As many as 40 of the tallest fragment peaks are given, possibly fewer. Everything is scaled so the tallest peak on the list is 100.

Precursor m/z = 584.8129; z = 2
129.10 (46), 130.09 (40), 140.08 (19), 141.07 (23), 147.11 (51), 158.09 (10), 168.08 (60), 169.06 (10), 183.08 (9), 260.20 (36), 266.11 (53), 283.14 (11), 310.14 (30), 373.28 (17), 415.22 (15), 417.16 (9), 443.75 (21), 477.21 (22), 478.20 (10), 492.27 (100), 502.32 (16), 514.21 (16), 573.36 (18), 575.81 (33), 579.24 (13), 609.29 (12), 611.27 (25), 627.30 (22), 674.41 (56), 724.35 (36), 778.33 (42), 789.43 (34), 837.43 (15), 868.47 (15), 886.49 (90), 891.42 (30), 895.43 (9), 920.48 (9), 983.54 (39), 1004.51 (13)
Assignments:
  147.11 y(1) +K
  260.20 y(2) +I
  373.28 y(3) +I
  502.32 y(4) +E
  573.36 y(5) +A
  674.41 y(6) +T
  789.43 y(7) +D
  886.49 y(8) +P
  443.75 y(8)++
  983.54 y(9) +P
  492.27 y(9)++
  283.14 b(3) +QGP
  129.10 y(1)-H2O
  130.09 y(1)-NH3
  868.47 y(8)-H2O
  168.08 b(2)-H2O
  169.06 b(2)-NH3
  266.11 b(3)-NH3
  477.21 b(5)-H2O
  579.24 b(6)-NH3
  778.33 b(8)-H2O
  891.42 b(9)-H2O
  1004.51 b(10)-H2O
  158.09 a(2)
  575.81 p-H2O++
  310.14 internal PPD
  415.22 internal TAEI
  417.16 internal DTAE
  514.21 internal PDTAE
  611.27 internal PPDTAE
  627.30 internal PDTAEI
Suggested sequence: QGPPDTAEIIK
ID confidence: 0.99
Molecular formula: C51H85N13O18
Calculated monoisotopic mass: 1167.6136 Da
Explained intensity: 87%
Bond coverage: 9 of 10
Observed mass: 1167.611 Da
Residues the ladder does not order: Q1-G2

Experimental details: Organism(s): Homo sapiens. Fragmentation | HCD.